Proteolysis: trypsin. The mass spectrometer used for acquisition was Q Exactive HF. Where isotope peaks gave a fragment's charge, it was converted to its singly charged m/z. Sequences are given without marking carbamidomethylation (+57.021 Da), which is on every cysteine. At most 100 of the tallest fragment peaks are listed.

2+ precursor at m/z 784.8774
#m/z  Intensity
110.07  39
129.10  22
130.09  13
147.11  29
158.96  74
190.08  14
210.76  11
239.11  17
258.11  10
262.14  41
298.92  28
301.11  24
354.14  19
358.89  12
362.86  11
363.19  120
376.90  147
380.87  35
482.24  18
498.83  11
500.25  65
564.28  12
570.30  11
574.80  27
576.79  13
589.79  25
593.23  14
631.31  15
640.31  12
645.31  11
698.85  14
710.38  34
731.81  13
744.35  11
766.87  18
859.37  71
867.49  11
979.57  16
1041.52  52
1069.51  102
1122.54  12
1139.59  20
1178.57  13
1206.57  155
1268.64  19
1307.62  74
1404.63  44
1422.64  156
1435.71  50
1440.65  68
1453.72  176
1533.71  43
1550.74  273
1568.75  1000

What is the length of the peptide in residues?
Residue count: 13.

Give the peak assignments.
147.11  y1 +K
262.14  y2 +D
363.19  y3 +T
500.25  y4 +H
710.38  y6 +PI
979.57  y8 +LR
1139.59  y9 +C
570.30  y9 2+
1268.64  y10 +E
698.85  y11 2+ +Q
1453.72  y12 +G
301.11  b3 +DGQ
859.37  b7
1069.51  b9 +PI
1206.57  b10 +H
1307.62  b11 +T
1422.64  b12 +D
129.10  y1-H2O
130.09  y1-NH3
482.24  y4-H2O
1435.71  y12-H2O
645.31  b11-H2O 2+
1404.63  b12-H2O
1041.52  a9
1178.57  a10
1568.75  precursor
354.14  HTD internal
564.28  PIHTD internal
110.07  imm. H

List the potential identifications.
- DGQECLRPIHTDK: 99%

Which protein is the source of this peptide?
Uncharacterized protein (NVIE_028510, A0A060HPQ8), residues 86 to 98.

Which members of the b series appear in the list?
b3, b7, b9, b10, b11 and b12.

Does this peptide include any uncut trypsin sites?
No missed sites.

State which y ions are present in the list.
y1, y2, y3, y4, y6, y8, y9, y10, y11 and y12.